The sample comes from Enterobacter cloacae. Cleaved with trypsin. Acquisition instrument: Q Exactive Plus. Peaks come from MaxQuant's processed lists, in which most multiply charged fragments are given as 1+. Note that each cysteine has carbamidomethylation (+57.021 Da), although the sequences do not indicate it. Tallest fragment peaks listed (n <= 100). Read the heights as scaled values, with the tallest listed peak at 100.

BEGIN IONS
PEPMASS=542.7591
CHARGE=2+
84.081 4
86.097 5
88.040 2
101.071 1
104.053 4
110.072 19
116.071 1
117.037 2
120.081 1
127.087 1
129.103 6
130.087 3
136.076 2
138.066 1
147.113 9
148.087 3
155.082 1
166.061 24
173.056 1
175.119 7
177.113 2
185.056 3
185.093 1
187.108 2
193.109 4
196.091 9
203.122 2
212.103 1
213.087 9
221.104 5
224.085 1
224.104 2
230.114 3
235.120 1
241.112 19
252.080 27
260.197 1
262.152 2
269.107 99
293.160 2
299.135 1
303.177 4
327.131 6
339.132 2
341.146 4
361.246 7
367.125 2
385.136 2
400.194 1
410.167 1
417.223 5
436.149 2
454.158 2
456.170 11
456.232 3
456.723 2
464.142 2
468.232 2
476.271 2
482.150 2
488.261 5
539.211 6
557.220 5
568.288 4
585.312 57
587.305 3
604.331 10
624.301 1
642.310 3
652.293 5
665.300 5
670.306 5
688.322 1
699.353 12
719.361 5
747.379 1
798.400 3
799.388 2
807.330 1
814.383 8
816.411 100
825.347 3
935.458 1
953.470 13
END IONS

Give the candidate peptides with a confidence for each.
MHPDQDTLK
Estimated probability: 99%

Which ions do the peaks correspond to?
147.113 is y1 +K, 260.197 is y2 +L, 361.246 is y3 +T, 476.271 is y4 +D, 604.331 is y5 +Q, 719.361 is y6 +D, 816.411 is y7 +P, 953.470 is y8 +H, 269.107 is b2 +MH, 129.103 is y1-H2O, 130.087 is y1-NH3, 587.305 is y5-NH3, 798.400 is y7-H2O, 799.388 is y7-NH3, 400.194 is y7-NH3++, 935.458 is y8-H2O, 468.232 is y8-H2O++, 241.112 is a2, 185.093 is int(PD-CO), 213.087 is int(PD), 235.120 is int(HP), 341.146 is int(PDQ), 456.170 is int(PDQD), 557.220 is int(PDQDT), 670.306 is int(PDQDTL), 84.081 is immonium K-NH3, 86.097 is immonium L/I, 88.040 is immonium D, 101.071 is immonium Q, 104.053 is immonium M, 110.072 is immonium H

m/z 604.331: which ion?
m/z 604.331 represents y5, namely the last 5 residues (QDTLK), charge 1+.

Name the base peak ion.
m/z 816.411 is identified as y7, representing the last 7 residues (PDQDTLK), charge 1+.